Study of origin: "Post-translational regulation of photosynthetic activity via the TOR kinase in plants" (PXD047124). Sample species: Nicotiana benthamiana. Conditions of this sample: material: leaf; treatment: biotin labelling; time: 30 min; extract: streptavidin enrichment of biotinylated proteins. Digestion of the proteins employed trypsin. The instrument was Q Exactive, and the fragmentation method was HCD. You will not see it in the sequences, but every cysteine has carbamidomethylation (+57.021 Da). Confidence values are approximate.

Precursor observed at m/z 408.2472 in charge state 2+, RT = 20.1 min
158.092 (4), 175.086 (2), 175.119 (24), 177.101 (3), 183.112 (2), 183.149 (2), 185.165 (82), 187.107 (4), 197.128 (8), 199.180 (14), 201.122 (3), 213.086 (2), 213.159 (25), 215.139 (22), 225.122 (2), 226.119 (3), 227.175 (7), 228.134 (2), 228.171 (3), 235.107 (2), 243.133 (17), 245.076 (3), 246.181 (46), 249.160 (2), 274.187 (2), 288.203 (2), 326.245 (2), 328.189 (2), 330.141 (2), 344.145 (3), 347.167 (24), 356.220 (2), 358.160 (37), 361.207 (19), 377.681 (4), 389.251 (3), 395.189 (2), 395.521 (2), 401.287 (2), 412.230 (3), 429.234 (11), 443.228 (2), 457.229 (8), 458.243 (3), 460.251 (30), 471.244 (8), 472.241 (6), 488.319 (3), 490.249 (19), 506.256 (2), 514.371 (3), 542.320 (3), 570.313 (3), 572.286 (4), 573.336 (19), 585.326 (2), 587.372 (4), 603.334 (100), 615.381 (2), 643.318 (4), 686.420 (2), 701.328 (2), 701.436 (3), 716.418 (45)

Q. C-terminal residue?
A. K (lysine).

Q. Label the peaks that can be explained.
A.
a2: 185.165
int LL-CO: 199.180
b2: 213.159
int LE-CO: 215.139
int LE-H2O: 225.122
int LL: 227.175
y2-H2O: 228.171
int LE: 243.133
int ED: 245.076
y2: 246.181
b3: 326.245
int EDV: 344.145
int LLE: 356.220
int LED: 358.160
y3: 361.207
int LEDV: 457.229
int LLED: 471.244
y4-H2O: 472.241
y4: 490.249
a5: 542.320
b5: 570.313
y5-H2O: 585.326
y5: 603.334
y6: 716.418

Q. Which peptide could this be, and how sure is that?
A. VLLEDVK (confidence 0.98)